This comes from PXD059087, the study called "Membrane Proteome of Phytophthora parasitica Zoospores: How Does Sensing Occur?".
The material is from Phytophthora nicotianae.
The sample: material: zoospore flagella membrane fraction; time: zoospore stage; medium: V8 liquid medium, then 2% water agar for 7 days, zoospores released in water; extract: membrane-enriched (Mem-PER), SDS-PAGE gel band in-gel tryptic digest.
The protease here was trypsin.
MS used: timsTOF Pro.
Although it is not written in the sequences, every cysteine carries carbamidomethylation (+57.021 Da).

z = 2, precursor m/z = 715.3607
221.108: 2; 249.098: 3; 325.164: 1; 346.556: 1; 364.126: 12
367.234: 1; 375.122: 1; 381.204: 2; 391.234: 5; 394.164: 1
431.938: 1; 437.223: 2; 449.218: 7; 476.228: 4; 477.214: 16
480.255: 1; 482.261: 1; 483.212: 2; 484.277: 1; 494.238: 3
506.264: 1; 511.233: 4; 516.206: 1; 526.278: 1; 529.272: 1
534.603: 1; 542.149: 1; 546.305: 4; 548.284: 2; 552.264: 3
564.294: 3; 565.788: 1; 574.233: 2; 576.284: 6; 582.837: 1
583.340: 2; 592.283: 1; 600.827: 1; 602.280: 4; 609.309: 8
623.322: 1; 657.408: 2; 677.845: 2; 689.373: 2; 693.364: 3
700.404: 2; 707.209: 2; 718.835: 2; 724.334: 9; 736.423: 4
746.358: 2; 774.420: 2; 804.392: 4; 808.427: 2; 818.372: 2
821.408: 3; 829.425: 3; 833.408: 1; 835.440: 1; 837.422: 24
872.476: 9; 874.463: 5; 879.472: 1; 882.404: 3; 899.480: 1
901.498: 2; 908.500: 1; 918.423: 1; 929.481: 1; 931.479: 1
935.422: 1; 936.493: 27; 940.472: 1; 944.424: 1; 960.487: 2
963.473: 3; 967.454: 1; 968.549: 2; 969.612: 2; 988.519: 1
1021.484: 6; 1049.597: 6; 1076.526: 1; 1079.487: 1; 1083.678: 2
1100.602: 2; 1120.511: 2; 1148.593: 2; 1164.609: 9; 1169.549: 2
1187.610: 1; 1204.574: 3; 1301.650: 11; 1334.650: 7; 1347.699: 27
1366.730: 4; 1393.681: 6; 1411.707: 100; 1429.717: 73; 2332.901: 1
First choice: QHDIVLDAM(ox)FPK
Reliability: confident
Modified residues: oxidation on M9; Mass error: -0.2 ppm; Backbone bonds with an ion: 7 of 11; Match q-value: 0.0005; Observed mass: 1428.707 Da; Order taken from the database: D3-I4, A8-M9, F10-K12
Peaks accounted for: precursor+ 1429.717, y8+ 936.493, y7+ 837.422, b4-NH3+ 477.214, b3-NH3+ 364.126, y11+ 1301.650, y10+ 1164.609, y6+ 724.334, y5+ 609.309, b5-NH3+ 576.284, b9-H2O+ 1021.484, y3+ 391.234, b9-H2O++ 511.233, b7-NH3+ 804.392, b4-H2O+ 476.228, b4+ 494.238, b7+ 821.408, b2-NH3+ 249.098, b6-NH3+ 689.373, b10-NH3+ 1169.549, y10-CH4SO+ 1100.602, y5-NH3+ 592.283